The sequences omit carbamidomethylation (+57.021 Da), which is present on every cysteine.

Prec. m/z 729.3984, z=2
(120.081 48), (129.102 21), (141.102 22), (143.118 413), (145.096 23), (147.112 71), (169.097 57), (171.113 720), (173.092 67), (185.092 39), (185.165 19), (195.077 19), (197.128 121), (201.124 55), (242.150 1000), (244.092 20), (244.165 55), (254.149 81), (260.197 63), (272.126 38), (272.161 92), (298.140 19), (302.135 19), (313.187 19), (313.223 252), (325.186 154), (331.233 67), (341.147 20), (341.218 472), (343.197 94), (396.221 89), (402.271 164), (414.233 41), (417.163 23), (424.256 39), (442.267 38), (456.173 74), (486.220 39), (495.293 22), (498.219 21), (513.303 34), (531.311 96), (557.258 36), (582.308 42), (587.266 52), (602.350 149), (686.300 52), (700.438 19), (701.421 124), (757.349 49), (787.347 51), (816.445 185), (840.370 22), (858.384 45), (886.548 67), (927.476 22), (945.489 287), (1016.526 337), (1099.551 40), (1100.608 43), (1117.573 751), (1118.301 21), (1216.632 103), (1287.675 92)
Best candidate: VAAVTAEDVAEAALK (99%)
Modifications: none; Precursor error: +3.4 ppm; Bonds covered: 13 of 14; Precursor neutral mass: 1456.782 Da
Peak assignments:
(120.081 48) ?, (129.102 21) y1-H2O, (141.102 22) ?, (143.118 413) a2, (145.096 23) internal TA-CO, (147.112 71) y1, (169.097 57) ?, (171.113 720) b2, (173.092 67) internal TA, (185.092 39) ?, (185.165 19) ?, (195.077 19) ?, (197.128 121) ?, (201.124 55) internal VT, (242.150 1000) b3, (244.092 20) ?, (244.165 55) ?, (254.149 81) internal AVT-H2O, (260.197 63) y2, (272.126 38) internal AEA, (272.161 92) internal AVT, (298.140 19) ?, (302.135 19) internal TAE, (313.187 19) ?, (313.223 252) y3-H2O, (325.186 154) ?, (331.233 67) y3, (341.147 20) ?, (341.218 472) b4, (343.197 94) internal AAVT, (396.221 89) ?, (402.271 164) y4, (414.233 41) ?, (417.163 23) internal TAED, (424.256 39) b5-H2O, (442.267 38) b5, (456.173 74) ?, (486.220 39) ?, (495.293 22) b6-H2O, (498.219 21) ?, (513.303 34) b6, (531.311 96) y5, (557.258 36) ?, (582.308 42) ?, (587.266 52) ?, (602.350 149) y6, (686.300 52) ?, (700.438 19) ?, (701.421 124) y7, (757.349 49) ?, (787.347 51) ?, (816.445 185) y8, (840.370 22) ?, (858.384 45) ?, (886.548 67) ?, (927.476 22) b10, (945.489 287) y9, (1016.526 337) y10, (1099.551 40) ?, (1100.608 43) ?, (1117.573 751) y11, (1118.301 21) ?, (1216.632 103) y12, (1287.675 92) y13

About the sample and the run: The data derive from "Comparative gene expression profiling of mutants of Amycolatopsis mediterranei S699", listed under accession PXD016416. Sample organism: Amycolatopsis mediterranei S699. Sample details: material: cells. The digestion used trypsin. The instrument was Q Exactive.